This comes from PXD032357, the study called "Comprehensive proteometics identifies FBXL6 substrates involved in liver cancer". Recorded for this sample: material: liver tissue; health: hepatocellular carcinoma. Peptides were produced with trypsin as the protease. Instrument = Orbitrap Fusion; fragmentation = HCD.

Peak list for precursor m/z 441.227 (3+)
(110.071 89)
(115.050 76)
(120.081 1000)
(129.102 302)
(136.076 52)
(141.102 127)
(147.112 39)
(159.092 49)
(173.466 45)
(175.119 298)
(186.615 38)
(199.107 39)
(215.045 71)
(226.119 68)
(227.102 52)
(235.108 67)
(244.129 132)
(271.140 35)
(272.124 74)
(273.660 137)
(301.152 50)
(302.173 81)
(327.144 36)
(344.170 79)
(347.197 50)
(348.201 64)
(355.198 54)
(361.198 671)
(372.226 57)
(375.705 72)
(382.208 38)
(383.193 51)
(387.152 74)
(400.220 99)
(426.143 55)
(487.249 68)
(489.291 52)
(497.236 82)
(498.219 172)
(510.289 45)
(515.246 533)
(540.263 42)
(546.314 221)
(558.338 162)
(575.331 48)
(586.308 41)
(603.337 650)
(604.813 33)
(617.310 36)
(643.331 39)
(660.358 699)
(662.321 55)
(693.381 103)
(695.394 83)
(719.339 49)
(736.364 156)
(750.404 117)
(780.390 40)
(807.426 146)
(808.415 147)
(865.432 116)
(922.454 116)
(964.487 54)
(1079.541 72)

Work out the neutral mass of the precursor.
Mass (neutral) 1320.659 Da, computed as (m/z − 1.00728) × 3.

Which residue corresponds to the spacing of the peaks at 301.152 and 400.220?
Peak-to-peak difference 99.068; matches valine (V), residue mass 99.068.

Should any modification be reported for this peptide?
Yes, list a diglycine remnant of ubiquitin on K8.

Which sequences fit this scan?
KDGVDFGK[GG]WR (prob. 0.99)

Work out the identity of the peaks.
immonium F at 120.081; immonium W at 159.092; y1 at 175.119; b2-18 at 226.119; b2-17 at 227.102; b2 at 244.129; DGV internal at 272.124; b3 at 301.152; y3(2+) at 302.173; y2-17 at 344.170; y2 at 361.198; a4 at 372.226; b4-18 at 382.208; b4-17 at 383.193; DGVD internal at 387.152; b4 at 400.220; a5 at 487.249; b5-18 at 497.236; b5-17 at 498.219; b5 at 515.246; y3-17 at 586.308; y3 at 603.337; y4-17 at 643.331; y4 at 660.358; b6 at 662.321; b7 at 719.339; y5 at 807.426; y6 at 922.454

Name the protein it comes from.
Fructose-bisphosphate aldolase B (Aldob, Q91Y97), residues 140 to 149.

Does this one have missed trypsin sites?
missed=1; after K1.